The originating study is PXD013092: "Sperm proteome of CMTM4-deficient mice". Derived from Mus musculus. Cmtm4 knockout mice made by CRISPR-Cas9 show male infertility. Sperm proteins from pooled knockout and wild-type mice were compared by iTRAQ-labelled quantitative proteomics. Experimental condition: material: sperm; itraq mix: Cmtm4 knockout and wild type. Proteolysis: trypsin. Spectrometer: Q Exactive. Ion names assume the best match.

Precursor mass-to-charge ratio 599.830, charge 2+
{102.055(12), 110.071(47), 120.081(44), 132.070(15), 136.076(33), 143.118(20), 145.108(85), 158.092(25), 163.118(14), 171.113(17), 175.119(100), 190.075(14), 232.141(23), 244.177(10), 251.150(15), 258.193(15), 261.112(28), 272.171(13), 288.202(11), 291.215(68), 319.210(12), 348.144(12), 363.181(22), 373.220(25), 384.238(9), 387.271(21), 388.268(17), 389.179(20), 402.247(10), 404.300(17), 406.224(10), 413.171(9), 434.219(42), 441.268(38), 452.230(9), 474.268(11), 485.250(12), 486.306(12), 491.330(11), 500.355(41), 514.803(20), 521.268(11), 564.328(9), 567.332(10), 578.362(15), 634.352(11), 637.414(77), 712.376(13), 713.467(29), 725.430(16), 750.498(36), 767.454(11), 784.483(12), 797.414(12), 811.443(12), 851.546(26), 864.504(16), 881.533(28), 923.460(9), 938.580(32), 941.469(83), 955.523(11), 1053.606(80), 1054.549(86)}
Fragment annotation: 136.076 = imm(Y), 145.108 = whole tag, 158.092 = y1-NH3, 175.119 = y1, 258.193 = b1, 384.238 = b3-H2O, 402.247 = b3, 434.219 = y8-NH3^2+, 521.268 = y5, 634.352 = y6, 797.414 = y7, 923.460 = y9-H2O, 941.469 = y9
Proposed sequence: [iTRAQ4plex]-IGSYLSASTR, very strong
Formula: C49[13C]3H87N14[15N]O17
Theoretical neutral mass: 1197.6475 Da
Intensity explained: 27%
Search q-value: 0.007
Source protein: N-terminal kinase-like protein (Scyl1, Q9EQC5)
Position in protein: 455-464
Species: Mus musculus
Precursor neutral mass: 1197.645 Da
Order taken from the database: G2-S3, S6-T9